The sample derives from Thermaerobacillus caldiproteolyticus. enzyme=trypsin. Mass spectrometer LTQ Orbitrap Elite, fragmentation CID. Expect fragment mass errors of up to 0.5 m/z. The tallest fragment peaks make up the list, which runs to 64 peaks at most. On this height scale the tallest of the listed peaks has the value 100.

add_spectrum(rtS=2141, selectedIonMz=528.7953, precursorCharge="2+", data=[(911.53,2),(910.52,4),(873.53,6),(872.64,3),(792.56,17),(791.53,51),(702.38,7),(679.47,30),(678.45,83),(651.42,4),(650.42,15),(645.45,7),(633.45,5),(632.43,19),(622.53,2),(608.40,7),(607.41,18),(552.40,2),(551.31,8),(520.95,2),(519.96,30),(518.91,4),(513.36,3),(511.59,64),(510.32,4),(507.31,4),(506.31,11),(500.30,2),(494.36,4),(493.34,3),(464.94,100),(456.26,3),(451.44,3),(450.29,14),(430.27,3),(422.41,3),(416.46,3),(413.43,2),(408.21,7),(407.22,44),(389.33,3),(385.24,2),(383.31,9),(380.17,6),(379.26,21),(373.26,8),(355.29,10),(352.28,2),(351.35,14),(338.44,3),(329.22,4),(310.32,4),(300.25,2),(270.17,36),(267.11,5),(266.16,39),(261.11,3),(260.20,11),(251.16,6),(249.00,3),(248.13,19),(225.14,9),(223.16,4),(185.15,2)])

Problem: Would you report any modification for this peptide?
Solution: No reportable modification.

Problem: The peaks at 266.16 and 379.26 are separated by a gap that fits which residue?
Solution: The gap equals 113.10 and corresponds to leucine or isoleucine (L/I), which has a residue mass of 113.08.

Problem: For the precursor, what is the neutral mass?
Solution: Taking the proton mass 1.00728 off the m/z and then multiplying by 2 gives 1055.576 Da.

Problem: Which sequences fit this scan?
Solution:
1. GAHIATVPYK (prob. 0.99)

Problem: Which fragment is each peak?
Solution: {"y8++": 464.94, "y6": 678.45, "y7": 791.53, "y3": 407.22, "b3": 266.16, "y6 M+1": 679.47, "precursor-H2O++": 519.96, "b4": 379.26, "b7-H2O": 632.43, "b3-H2O": 248.13, "y5": 607.41, "y7 M+1": 792.56, "b7": 650.42, "b5": 450.29, "a4": 351.35, "y4": 506.31, "b6": 551.31, "y3 M+1": 408.21, "y5 M+1": 608.40, "b4 M+1": 380.17, "b7-H2O M+1": 633.45, "y4 M+1": 507.31, "b7 M+1": 651.42, "y2": 310.32, "y3-H2O": 389.33, "b5 M+1": 451.44, "y9++": 500.30, "b6 M+1": 552.40}

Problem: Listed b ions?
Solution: b3, b4, b5, b6 and b7.

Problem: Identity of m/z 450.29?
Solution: The peak at m/z 450.29 is b5: the first 5 residues (GAHIA), charge 1+.

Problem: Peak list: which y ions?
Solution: y2, y3, y4, y5, y6, y7, y8 and y9.